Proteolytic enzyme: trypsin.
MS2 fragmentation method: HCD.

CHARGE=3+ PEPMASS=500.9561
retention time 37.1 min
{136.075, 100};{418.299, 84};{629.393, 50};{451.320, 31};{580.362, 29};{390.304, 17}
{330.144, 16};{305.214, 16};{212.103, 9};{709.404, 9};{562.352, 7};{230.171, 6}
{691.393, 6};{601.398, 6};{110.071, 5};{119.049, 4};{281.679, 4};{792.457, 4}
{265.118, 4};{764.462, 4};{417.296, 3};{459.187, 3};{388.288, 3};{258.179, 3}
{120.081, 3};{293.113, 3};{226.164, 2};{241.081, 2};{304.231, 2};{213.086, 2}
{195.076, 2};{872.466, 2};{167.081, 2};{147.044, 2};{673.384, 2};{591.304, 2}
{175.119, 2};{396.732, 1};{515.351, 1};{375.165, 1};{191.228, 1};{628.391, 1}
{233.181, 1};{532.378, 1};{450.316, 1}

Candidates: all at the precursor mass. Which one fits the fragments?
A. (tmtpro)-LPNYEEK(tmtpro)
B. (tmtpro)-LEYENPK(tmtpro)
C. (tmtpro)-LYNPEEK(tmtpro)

Which one? A, (tmtpro)-LPNYEEK(tmtpro). Per candidate, the matched b and y ions number 9 for A, 3 for B and 6 for C.

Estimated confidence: 98%
Fragment assignments: 136.075 (Y immonium); 212.103 (internal PN); 226.164 (y1^2+); 265.118 (internal YE-28); 281.679 (y2-18^2+); 293.113 (internal YE); 305.214 (whole tag); 375.165 (internal PNY); 390.304 (a1); 418.299 (b1); 451.320 (y1); 515.351 (b2); 562.352 (y2-18); 580.362 (y2); 601.398 (a3); 629.393 (b3); 691.393 (y3-18); 709.404 (y3); 764.462 (a4); 792.457 (b4); 872.466 (y4)